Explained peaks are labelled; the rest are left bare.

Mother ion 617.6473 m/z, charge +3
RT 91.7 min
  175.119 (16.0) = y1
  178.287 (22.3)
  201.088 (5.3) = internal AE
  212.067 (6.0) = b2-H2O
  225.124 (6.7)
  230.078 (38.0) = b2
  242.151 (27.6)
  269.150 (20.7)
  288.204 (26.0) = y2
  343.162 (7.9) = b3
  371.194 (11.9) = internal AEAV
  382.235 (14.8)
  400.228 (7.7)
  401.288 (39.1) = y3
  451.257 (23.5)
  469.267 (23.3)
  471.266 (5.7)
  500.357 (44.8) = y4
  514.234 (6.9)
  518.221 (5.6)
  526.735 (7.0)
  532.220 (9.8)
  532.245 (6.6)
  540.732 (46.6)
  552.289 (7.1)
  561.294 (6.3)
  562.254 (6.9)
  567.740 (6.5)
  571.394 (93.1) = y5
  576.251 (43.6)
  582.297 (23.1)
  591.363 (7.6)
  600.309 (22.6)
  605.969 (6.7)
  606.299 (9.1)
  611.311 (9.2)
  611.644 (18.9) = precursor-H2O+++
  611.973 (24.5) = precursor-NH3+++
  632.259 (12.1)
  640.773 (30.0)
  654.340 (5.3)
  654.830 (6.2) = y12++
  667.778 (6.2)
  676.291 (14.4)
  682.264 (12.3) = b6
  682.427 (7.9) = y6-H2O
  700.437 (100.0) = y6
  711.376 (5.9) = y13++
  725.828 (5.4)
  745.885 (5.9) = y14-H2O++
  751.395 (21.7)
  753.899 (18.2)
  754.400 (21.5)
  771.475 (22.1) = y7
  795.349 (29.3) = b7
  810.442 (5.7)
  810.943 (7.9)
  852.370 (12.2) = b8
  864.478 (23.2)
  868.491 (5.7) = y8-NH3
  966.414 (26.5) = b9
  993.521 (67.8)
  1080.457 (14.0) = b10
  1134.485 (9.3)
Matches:
1) DNISLDLGNNAEAVILR and an aluminium ion in place of three protons (+23.958 Da), position not fixed by the fragments (90%)
From protein: Transcription termination/antitermination protein NusA (nusA, P0AFF8)
Protein positions: 148-164
Measured neutral mass: 1849.920 Da

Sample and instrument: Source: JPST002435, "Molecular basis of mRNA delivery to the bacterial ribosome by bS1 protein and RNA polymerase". The sample was prepared from Escherichia coli. Conditions of this sample: fraction: peptide SEC fraction 10. Peptides were generated by digestion with trypsin. Peptides were fragmented with HCD and the spectra were recorded on Orbitrap Fusion Lumos.